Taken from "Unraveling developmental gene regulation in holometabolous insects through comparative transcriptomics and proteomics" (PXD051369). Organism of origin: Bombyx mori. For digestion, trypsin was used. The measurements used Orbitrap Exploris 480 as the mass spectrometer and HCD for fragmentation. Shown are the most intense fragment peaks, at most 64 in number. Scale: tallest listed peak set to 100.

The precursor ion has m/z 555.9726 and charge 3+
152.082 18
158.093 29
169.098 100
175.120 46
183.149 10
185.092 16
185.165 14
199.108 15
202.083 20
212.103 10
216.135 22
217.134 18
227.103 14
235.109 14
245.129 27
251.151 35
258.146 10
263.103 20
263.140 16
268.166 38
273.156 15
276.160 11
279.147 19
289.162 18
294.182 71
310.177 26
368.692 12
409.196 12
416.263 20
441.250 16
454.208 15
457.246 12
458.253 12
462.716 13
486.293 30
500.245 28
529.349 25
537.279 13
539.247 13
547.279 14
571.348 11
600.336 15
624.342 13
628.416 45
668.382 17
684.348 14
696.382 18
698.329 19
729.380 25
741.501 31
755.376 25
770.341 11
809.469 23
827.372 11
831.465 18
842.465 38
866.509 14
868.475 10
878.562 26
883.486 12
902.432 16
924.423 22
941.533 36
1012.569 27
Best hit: QTTGGNTQHIVLGALR
Assignment confidence: 0.90
PTMs: none | Formula: C70H120N24O23 | Theoretical neutral mass: 1664.8958 Da | Backbone bonds with an ion: 7 of 15 | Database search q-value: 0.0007 | Protein's organism: Bombyx mori | Observed mass: 1664.896 Da | Residues whose order the peaks leave open: Q1-T3, G4-Q8, G13-L15
Ion assignments:
152.082 18 unknown
158.093 29 y1-NH3
169.098 100 unknown
175.120 46 y1
183.149 10 unknown
185.092 16 unknown
185.165 14 unknown
199.108 15 unknown
202.083 20 unknown
212.103 10 b2-H2O
216.135 22 unknown
217.134 18 unknown
227.103 14 unknown
235.109 14 unknown
245.129 27 unknown
251.151 35 unknown
258.146 10 unknown
263.103 20 unknown
263.140 16 unknown
268.166 38 unknown
273.156 15 unknown
276.160 11 unknown
279.147 19 unknown
289.162 18 unknown
294.182 71 unknown
310.177 26 unknown
368.692 12 unknown
409.196 12 unknown
416.263 20 y4
441.250 16 unknown
454.208 15 b9-H2O²⁺
457.246 12 unknown
458.253 12 unknown
462.716 13 unknown
486.293 30 unknown
500.245 28 unknown
529.349 25 y5
537.279 13 unknown
539.247 13 unknown
547.279 14 unknown
571.348 11 unknown
600.336 15 unknown
624.342 13 unknown
628.416 45 y6
668.382 17 y13²⁺
684.348 14 unknown
696.382 18 unknown
698.329 19 unknown
729.380 25 unknown
741.501 31 y7
755.376 25 unknown
770.341 11 b8-H2O
809.469 23 unknown
827.372 11 unknown
831.465 18 unknown
842.465 38 unknown
866.509 14 unknown
868.475 10 unknown
878.562 26 y8
883.486 12 unknown
902.432 16 unknown
924.423 22 unknown
941.533 36 unknown
1012.569 27 unknown